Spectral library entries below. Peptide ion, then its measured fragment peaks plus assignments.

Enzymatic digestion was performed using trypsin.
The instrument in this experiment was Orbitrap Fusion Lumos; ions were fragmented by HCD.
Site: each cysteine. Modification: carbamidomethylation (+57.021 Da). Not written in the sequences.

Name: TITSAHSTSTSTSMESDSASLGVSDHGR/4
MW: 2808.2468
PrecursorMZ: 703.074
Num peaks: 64
143.082 8
171.077 8 int TS-H2O
187.145 100 a2
189.088 5 int TS
191.085 7 int SM-CO
203.067 4 int SD
215.140 21 b2
219.080 5 int SM
232.141 8 y2
233.096 4 int ME-CO
261.091 7 int ME
272.089 4
343.126 5
348.124 5 int SME
364.179 5 y7 2+
369.201 31 y3
397.185 4 int TSAH
420.721 5 y8 2+
464.237 6 y9 2+
484.226 8 y4
543.275 7 y11 2+
570.272 4
571.260 36 y5
600.786 5 y12 2+
611.317 4 b6
613.788 4
622.794 5 b13-H2O 2+
644.302 15 y13 2+
654.283 5
670.329 13 y6
672.289 4
698.350 4 b7
699.819 7 y14-H2O 2+
708.824 14 y14 2+
727.350 84 y7
737.323 4
755.334 6
774.345 11 y15 2+
799.398 4 b8
817.860 10 y16 2+
824.353 5
840.435 25 y8
842.367 5
860.382 4
868.419 6 b9-H2O
886.430 5 b9
925.403 6
927.468 42 y9
943.415 5
951.458 5
969.467 8 b10-H2O
987.480 5 b10
998.505 15 y10
1012.437 4
1030.447 6
1038.489 6
1056.499 9 b11-H2O
1074.511 4 b11
1085.537 14 y11
1157.547 4 b12-H2O
1200.565 9 y12
1244.580 7 b13-H2O
1287.597 12 y13
1416.640 4 y14
Certainty: confident